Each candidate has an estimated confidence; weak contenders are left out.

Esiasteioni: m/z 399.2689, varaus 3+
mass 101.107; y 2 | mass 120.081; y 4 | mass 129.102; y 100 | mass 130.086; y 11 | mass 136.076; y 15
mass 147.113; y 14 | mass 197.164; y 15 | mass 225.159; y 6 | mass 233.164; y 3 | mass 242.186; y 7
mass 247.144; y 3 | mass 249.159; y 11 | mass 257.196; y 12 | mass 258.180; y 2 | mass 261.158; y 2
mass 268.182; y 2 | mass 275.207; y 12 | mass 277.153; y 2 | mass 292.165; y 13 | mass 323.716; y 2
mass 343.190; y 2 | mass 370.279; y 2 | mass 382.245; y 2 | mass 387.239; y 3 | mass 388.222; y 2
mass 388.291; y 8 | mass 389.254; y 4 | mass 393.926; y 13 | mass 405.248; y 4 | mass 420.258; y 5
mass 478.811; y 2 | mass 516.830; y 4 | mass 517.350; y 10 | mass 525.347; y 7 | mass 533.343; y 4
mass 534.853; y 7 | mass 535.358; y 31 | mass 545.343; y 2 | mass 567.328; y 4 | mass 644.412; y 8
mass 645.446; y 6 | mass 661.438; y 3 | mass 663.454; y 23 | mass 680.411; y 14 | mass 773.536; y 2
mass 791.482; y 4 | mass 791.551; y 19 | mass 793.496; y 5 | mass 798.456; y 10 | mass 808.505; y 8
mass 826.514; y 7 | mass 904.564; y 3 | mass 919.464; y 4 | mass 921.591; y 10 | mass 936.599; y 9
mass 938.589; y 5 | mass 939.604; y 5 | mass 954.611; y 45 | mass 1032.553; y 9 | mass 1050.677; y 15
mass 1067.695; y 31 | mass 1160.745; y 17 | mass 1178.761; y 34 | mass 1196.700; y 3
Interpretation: KIYKKFLKK (prob. 0.99)
Elemental formula: C60H102N14O11 | Calculated monoisotopic mass: 1194.7853 Da | Explained intensity: 73% | Taxon: Homo sapiens
Peak annotations:
mass 101.107; y 2; label a1 | mass 120.081; y 4; label imm F | mass 129.102; y 100; label y1-H2O | mass 130.086; y 11; label y1-NH3 | mass 136.076; y 15; label imm Y
mass 147.113; y 14; label y1 | mass 197.164; y 15; label ? | mass 225.159; y 6; label b2-NH3 | mass 233.164; y 3; label internal FL-CO | mass 242.186; y 7; label b2
mass 247.144; y 3; label ? | mass 249.159; y 11; label internal IY-CO | mass 257.196; y 12; label y2-H2O | mass 258.180; y 2; label y2-NH3 | mass 261.158; y 2; label internal FL
mass 268.182; y 2; label y4 2+ | mass 275.207; y 12; label y2 | mass 277.153; y 2; label internal IY | mass 292.165; y 13; label internal YK | mass 323.716; y 2; label y5-NH3 2+
mass 343.190; y 2; label ? | mass 370.279; y 2; label y3-H2O | mass 382.245; y 2; label ? | mass 387.239; y 3; label b3-H2O | mass 388.222; y 2; label b3-NH3
mass 388.291; y 8; label y3 | mass 389.254; y 4; label internal KFL | mass 393.926; y 13; label ? | mass 405.248; y 4; label b3 | mass 420.258; y 5; label internal YKK
mass 478.811; y 2; label ? | mass 516.830; y 4; label b8-NH3 2+ | mass 517.350; y 10; label y4-H2O | mass 525.347; y 7; label b8 2+ | mass 533.343; y 4; label b4
mass 534.853; y 7; label ? | mass 535.358; y 31; label y4 | mass 545.343; y 2; label ? | mass 567.328; y 4; label internal YKKF | mass 644.412; y 8; label b5-NH3
mass 645.446; y 6; label ? | mass 661.438; y 3; label b5 | mass 663.454; y 23; label y5 | mass 680.411; y 14; label ? | mass 773.536; y 2; label ?
mass 791.482; y 4; label b6-NH3 | mass 791.551; y 19; label y6 | mass 793.496; y 5; label ? | mass 798.456; y 10; label ? | mass 808.505; y 8; label b6
mass 826.514; y 7; label ? | mass 904.564; y 3; label b7-NH3 | mass 919.464; y 4; label ? | mass 921.591; y 10; label b7 | mass 936.599; y 9; label ?
mass 938.589; y 5; label ? | mass 939.604; y 5; label ? | mass 954.611; y 45; label y7 | mass 1032.553; y 9; label ? | mass 1050.677; y 15; label y8-NH3
mass 1067.695; y 31; label y8 | mass 1160.745; y 17; label ? | mass 1178.761; y 34; label ? | mass 1196.700; y 3; label ?

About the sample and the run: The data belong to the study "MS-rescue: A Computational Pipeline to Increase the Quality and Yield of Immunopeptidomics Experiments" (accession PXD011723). The sample was taken from Homo sapiens. Measurement was carried out with no protease digestion. Measurements were performed with Orbitrap Fusion Lumos as the instrument.